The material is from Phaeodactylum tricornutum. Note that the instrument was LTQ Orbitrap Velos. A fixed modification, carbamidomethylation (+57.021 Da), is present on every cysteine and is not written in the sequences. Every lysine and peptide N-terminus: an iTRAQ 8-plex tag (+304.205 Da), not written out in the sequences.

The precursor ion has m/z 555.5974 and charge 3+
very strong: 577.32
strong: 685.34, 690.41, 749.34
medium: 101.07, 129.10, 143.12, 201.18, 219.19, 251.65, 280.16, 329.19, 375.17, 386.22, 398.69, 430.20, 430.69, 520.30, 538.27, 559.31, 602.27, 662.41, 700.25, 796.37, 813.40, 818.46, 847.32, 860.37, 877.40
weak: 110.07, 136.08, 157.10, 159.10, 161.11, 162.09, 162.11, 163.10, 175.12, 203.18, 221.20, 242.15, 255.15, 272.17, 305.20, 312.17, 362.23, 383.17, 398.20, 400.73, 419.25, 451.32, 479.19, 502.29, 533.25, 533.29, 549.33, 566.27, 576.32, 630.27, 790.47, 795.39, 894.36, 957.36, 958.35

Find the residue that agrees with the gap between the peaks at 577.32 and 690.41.
Observed difference: 113.09. Matching residue: leucine or isoleucine (L/I). Residue mass: 113.08.

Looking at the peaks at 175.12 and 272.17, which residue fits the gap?
Here the gap is 97.05, a match for proline (P) with its residue mass of 97.05.

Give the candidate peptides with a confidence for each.
  GGTGIQFS[Phospho]M[Oxidation]GGPR [99%]

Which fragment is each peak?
{"y1": 175.12, "y2": 272.17, "y3": 329.19, "y4": 386.22, "y5": 533.25, "y6": 700.25, "y7": 847.32, "b1": 362.23, "b2": 419.25, "b3": 520.30, "b4": 577.32, "b5": 690.41, "b6": 818.46, "y2-NH3": 255.15, "y3-NH3": 312.17, "y6-H3PO4": 602.27, "y7-H3PO4": 749.34, "y7-H3PO4²⁺": 375.17, "y8-H3PO4": 877.40, "y8-H2O": 957.36, "y8-NH3": 958.35, "y8-H2O²⁺": 479.19, "b3-H2O": 502.29, "b4-H2O": 559.31, "a4": 549.33, "a5": 662.41, "a6": 790.47, "int. IQ": 242.15, "imm Q": 101.07}

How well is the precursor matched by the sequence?
m/z calculated: 555.5971. Resulting error: +0.5 ppm.